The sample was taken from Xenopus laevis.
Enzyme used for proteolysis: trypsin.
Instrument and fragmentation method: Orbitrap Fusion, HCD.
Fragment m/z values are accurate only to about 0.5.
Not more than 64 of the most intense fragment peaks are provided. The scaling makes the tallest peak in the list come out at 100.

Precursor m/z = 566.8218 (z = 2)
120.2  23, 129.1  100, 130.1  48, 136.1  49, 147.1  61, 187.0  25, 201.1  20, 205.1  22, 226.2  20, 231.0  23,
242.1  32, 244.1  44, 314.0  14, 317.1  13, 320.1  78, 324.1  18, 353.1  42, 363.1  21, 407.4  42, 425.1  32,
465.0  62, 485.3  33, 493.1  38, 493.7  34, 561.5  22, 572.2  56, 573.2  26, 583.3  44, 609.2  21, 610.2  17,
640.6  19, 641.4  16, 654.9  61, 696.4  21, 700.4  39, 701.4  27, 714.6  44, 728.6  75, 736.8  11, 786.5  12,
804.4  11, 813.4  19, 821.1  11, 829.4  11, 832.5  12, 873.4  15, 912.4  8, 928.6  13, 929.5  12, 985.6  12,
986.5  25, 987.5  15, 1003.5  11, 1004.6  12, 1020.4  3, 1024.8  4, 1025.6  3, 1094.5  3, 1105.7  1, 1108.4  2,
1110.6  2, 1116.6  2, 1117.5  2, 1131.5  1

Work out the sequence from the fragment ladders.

The uncharged mass of the precursor at m/z 566.8218 (2+) is 1131.629 Da.

The y ladder begins at 19.018 (water plus a proton) and is read from the C-terminus:
y1 147.1: +128.1 = K/Q
y3 317.1: +170.0 = maybe A + V, or G + L/I; order not shown
y5 485.3: +168.2 = maybe A + P; order not shown
y6 572.2: +86.9 = S
y7 700.4: +128.2 = K/Q
y8 813.4: +113.0 = L/I
y9 928.6: +115.2 = D
y10 985.6: +57.0 = G
Step from the last y ion to MH+: 147.0 = F

b series, read from the N-terminus, starting from a proton (1.007):
b2 205.1: +204.1 = maybe C + T, or F + G, or G + M(+15.99); order not shown
b3 320.1: +115.0 = D
b ion 873.4: +553.3 = residues not identified by this step
b ion 986.5: +113.1 = L/I
Step from the last b ion to MH+ less water: 128.1 = K/Q

The complement of y 317.1 lies 56.9 from b 873.4: G

Sequence with mass gaps: FGDL(K/Q)S[168.2 Da]GL(K/Q). L is written for L/I.

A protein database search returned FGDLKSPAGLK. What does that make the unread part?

PA accounts for the 168.2 gap (calc. 168.090).
Total: 1131.629 Da calculated, 1131.629 Da from the precursor.

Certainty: 99%
Peak assignments: 129.1 [y1-H2O+], 147.1 [y1+], 187.0 [b2-H2O+], 205.1 [b2+], 242.1 [y2-H2O+], 317.1 [y3+], 320.1 [b3+], 407.4 [y8++], 465.0 [y9++], 485.3 [y5+], 493.1 [y10++], 572.2 [y6+], 573.2 [y6+ iso1], 700.4 [y7+], 813.4 [y8+], 873.4 [b9+], 928.6 [y9+], 985.6 [y10+], 986.5 [b10+], 987.5 [b10+ iso1]